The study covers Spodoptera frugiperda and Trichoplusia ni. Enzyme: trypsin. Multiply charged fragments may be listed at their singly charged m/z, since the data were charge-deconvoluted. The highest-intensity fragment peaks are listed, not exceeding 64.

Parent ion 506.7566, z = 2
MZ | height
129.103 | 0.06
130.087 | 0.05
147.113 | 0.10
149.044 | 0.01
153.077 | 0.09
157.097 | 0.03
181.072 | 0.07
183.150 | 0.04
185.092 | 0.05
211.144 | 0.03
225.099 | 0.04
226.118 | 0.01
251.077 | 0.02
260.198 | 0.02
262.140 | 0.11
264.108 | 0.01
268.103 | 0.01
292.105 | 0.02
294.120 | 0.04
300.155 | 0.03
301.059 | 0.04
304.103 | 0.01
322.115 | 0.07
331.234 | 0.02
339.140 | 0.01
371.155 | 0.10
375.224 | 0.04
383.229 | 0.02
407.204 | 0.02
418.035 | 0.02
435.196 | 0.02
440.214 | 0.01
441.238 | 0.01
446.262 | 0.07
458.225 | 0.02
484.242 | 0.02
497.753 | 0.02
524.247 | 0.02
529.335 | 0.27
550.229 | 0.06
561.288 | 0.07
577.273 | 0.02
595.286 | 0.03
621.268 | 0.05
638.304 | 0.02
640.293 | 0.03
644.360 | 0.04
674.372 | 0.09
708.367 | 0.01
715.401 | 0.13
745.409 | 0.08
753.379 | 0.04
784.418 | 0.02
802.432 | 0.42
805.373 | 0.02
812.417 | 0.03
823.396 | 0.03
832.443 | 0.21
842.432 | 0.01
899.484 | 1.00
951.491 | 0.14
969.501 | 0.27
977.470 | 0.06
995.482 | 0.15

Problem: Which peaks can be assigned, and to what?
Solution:
* 832.443 = y8
* 262.140 = y2
* 147.113 = y1
* 153.077 = a1
* 674.372 = y6
* 745.409 = y7
* 446.262 = y4
* 561.288 = y5
* 181.072 = b1
* 129.103 = y1-H2O
* 130.087 = y1-NH3
* 375.224 = y3
* 300.155 = int(AID)
* 497.753 = precursor-H2O++
* 268.103 = b2
* 339.140 = b3

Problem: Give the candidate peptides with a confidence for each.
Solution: [+43.0058]-HSAIDALDK, probability 90%

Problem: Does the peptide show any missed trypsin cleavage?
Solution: Zero missed sites.

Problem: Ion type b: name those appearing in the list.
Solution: b1, b2 and b3.